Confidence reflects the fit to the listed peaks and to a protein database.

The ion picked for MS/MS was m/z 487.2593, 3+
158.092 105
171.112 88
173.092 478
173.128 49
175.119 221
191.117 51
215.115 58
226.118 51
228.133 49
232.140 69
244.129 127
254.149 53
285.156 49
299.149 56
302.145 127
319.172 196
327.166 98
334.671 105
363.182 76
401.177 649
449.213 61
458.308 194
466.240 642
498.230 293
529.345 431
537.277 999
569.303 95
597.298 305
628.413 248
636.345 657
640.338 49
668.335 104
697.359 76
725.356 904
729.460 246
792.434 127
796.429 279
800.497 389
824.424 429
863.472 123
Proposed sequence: REDPVAGVVAFSGR - firm, 99%
PTMs: none | Theoretical neutral mass: 1458.7579 Da | Explained intensity: 74% | Cleavages seen: 11 of 13 | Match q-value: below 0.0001 | From protein: Phospholipase/carboxylesterase family protein (SPO2126, Q5LRK1) | Position in protein: 130-143 | Observed mass: 1458.756 Da | Order not shown by the fragments: R1-D3
Matched peaks: 158.092 y1-17 | 171.112 VA internal | 175.119 y1 | 215.115 y2-17 | 228.133 VAG internal | 232.140 y2 | 299.149 b5(2+) | 302.145 y3-17 | 319.172 y3 | 334.671 b6(2+) | 363.182 b7(2+) | 401.177 b3 | 449.213 y4-17 | 466.240 y4 | 498.230 b4 | 537.277 y5 | 569.303 a5 | 597.298 b5 | 636.345 y6 | 640.338 a6 | 668.335 b6 | 697.359 a7 | 725.356 b7 | 792.434 y8 | 796.429 a8 | 824.424 b8 | 863.472 y9
Likely co-fragmented peptide: TAATVAGLLR [z=2] - 173.092 b2 | 244.129 b3 | 458.308 y4 | 529.345 y5 | 628.413 y6 | 729.460 y7 | 800.497 y8

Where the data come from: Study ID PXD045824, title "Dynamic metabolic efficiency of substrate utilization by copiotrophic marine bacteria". Organisms in this study: Alteromonas macleodii and Ruegeria pomeroyi DSS-3. Recorded for this sample: strain: DSS-3; material: cells; medium: acetate. Cleavage enzyme: trypsin. Data acquired on Orbitrap Fusion.